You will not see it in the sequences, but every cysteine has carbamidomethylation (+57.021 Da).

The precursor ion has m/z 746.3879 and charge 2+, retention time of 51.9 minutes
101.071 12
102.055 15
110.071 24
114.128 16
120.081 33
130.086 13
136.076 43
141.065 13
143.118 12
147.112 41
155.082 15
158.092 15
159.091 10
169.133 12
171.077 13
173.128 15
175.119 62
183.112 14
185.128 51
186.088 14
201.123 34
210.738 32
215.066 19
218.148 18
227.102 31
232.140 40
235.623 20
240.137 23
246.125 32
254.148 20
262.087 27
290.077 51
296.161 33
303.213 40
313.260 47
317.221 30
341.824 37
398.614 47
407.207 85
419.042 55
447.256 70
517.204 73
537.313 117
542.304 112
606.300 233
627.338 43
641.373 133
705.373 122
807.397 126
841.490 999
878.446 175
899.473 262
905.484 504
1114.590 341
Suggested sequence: ALECISLVGM[Oxidation]AVGR - 90%
Chemical formula: C62H110N18O20S2; Calculated mass: 1490.7585 Da; Matched intensity: 52%; Bond coverage: 6 of 13; Species: Chlamydomonas reinhardtii; Order taken from the database: A1-L2, E3-I5, S6-L7, G9-V12
What each peak is: 841.490 is y_9-CH4SO; 905.484 is y_9; 606.300 is y_6; 641.373 is y_7-CH4SO; 705.373 is y_7; 542.304 is y_6-CH4SO; 175.119 is y_1; 185.128 is b_2; 232.140 is y_2; 296.161 is b_3-H2O; 158.092 is y_1-NH3; 102.055 is imm. E

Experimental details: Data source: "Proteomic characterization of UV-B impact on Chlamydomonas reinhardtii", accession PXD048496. This sample is of Chlamydomonas reinhardtii origin. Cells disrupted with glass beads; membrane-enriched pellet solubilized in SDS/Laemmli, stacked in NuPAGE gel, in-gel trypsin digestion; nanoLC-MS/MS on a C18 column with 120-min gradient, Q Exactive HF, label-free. Experimental condition: material: cells, membrane-enriched pellet; treatment: UV-B; time: 16 h; medium: High Salt Medium. Proteolysis was carried out with trypsin. MS instrument: Q Exactive HF.